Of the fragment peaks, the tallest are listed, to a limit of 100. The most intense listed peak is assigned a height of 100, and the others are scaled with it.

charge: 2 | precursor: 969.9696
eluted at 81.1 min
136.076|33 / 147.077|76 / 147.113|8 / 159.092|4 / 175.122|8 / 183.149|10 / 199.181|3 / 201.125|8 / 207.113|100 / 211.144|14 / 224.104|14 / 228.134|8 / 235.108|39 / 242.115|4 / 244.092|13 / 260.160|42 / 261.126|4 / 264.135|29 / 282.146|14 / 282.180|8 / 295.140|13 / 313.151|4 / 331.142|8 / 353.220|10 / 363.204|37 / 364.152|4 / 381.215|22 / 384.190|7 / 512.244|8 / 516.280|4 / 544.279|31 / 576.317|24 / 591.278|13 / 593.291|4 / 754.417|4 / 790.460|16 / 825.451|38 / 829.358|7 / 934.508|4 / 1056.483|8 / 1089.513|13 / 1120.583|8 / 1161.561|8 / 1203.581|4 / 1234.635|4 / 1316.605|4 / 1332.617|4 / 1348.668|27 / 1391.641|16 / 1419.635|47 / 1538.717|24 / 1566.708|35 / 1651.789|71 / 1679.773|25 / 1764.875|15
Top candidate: SFENLNNWREEFLIQ
Estimated confidence: 0.99
Modified residues: none | Chemical formula: C88H127N23O27 | Monoisotopic mass: 1937.9272 Da | Cleavages seen: 11 of 14 | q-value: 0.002 | Neutral mass: 1937.925 Da | Specificity: one end was not made by the enzyme | Stretches of unproven order: S1-F2, N4-L5
Labelled peaks: 207.11 (a2), 147.08 (y1), 1651.79 (a13), 1419.64 (b11), 260.16 (y2), 235.11 (b2), 1566.71 (b12), 1348.67 (y10), 1679.77 (b13), 1538.72 (a12), 1391.64 (a11), 244.09 (int EN), 591.28 (b5), 1161.56 (b9), 1120.58 (y8), 228.13 (int NL), 934.51 (y7), 159.09 (imm W), 364.15 (b3), 1234.64 (y9)

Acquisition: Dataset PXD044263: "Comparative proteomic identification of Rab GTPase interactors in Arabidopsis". In terms of species, the sample is from Arabidopsis thaliana. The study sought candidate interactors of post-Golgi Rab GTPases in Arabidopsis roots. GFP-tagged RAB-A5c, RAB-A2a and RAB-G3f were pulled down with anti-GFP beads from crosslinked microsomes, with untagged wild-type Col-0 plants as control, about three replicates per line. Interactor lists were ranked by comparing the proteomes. Sample conditions: strain: Col-0; material: roots; treatment: naphthyl acetic acid; dose: 5 µM; time: 3 days after treatment (17 days growth); medium: 0.3x Murashige and Skoog, 1% sucrose, liquid; extract: anti-GFP co-immunoprecipitation of crosslinked microsomes. Digested with trypsin. The mass spectrometer used for acquisition was Q Exactive.